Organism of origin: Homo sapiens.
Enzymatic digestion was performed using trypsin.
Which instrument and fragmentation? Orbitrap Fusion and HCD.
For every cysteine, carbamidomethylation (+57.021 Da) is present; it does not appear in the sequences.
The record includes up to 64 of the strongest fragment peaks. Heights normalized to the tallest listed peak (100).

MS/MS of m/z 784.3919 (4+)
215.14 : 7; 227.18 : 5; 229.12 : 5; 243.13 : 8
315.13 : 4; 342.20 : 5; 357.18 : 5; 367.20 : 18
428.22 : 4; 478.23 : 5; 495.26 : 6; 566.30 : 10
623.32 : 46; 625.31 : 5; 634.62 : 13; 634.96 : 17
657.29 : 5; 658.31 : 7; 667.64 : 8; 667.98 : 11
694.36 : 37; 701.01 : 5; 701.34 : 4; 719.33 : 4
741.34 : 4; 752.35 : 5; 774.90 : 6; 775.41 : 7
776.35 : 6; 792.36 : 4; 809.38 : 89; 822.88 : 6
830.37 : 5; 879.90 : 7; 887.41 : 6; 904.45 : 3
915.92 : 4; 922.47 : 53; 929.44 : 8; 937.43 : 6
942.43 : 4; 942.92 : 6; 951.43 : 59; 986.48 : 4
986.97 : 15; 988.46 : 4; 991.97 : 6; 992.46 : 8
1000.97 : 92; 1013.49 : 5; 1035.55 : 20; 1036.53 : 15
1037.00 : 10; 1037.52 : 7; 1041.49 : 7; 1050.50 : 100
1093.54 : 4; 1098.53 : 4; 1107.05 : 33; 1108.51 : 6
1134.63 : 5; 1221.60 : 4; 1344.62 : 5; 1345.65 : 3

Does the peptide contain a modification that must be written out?
No reportable modification.

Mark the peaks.
y3 367.20 | y4 495.26 | y5 566.30 | y6 623.32 | y7 694.36 | y8 809.38 | y9 922.47 | y10 1035.55 | y11 1134.63 | b2 243.13 | b3 357.18 | b4 428.22 | b7 657.29 | b10 1013.49 | b14^2 741.34 | b15^2 822.88 | b16^2 887.41 | b17^2 915.92 | b18^2 951.43 | b18^3 634.62 | b19^2 1000.97 | b19^3 667.64 | b20^2 1050.50 | b21^2 1107.05 | y4-NH3 478.23 | y8-NH3 792.36 | y9-H2O 904.45 | y26-NH3^2 1345.65 | b18-H2O^2 942.43 | b18-NH3^2 942.92 | b19-H2O^2 991.97 | b19-NH3^2 992.46 | b20-H2O^2 1041.49 | b21-NH3^2 1098.53 | a2 215.14 | int. IL 227.18 | int. DL 229.12 | int. ENA 315.13 | int. ILD 342.20 | b18^3+i 634.96 | b19^3+i 667.98

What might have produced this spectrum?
{"LENAGGDLKDGHHHYEGAVVILDAGAQYGK": "99%"}

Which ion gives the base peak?
m/z 1050.50 is assigned as b20^2, that is, the first 20 residues (LENAGGDLKDGHHHYEGAVV), charge 2+.

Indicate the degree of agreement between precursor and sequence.
Calculated m/z 784.3877 implies an error of +5.3 ppm.

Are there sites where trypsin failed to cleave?
Missed cleavages: 1; C-terminal to K9.